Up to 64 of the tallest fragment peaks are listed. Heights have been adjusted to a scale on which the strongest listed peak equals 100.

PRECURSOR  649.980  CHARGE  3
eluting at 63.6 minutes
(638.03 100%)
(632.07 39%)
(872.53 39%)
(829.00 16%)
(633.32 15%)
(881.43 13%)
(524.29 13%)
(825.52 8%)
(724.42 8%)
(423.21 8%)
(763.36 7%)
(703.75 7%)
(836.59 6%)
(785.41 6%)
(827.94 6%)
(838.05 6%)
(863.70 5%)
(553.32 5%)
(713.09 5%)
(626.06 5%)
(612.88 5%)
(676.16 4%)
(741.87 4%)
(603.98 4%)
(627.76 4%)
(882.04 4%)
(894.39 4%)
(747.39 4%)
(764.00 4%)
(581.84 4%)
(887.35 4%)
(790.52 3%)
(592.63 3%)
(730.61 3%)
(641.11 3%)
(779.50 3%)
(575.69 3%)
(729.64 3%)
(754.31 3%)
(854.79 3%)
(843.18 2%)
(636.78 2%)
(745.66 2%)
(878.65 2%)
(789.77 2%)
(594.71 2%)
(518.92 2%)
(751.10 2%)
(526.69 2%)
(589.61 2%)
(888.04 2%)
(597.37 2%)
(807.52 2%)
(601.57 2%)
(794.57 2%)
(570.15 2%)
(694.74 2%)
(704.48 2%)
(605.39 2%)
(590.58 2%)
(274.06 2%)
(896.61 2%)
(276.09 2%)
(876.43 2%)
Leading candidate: DASSSDIAFGTATSLTFTR 0.99
PTMs: none; Elemental formula: C83H130N22O32; Explained intensity: 26%; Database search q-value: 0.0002; Observed mass: 1946.918 Da; Residues whose order the peaks leave open: D1-A2, S4-A8, G10-A12, S14-L15, F17-R19
Peak labels: y3 +FTR (423.21), y4 +T (524.29), y6 +SL (724.42), y7 +T (825.52), y17^2 (881.43), b3 +DAS (274.06), b8 (747.39), b9 +F (894.39), y16-H2O^2 (829.00), y17-H2O^2 (872.53)

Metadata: Conditions of this sample: run type: fraction series; organism: Methanosaeta and Candidatus Velamenicoccus archaeovorus (enrichment culture); material: cells; medium: methanogenic medium with limonene as carbon source; extract: 10 000 S pellet (10kS cells); fraction: gel slice 01. Proteins were cut into peptides with trypsin. The fragmentation method was CID, and the measurements were made on LTQ Orbitrap Velos. Fragment tolerance: 0.5 m/z.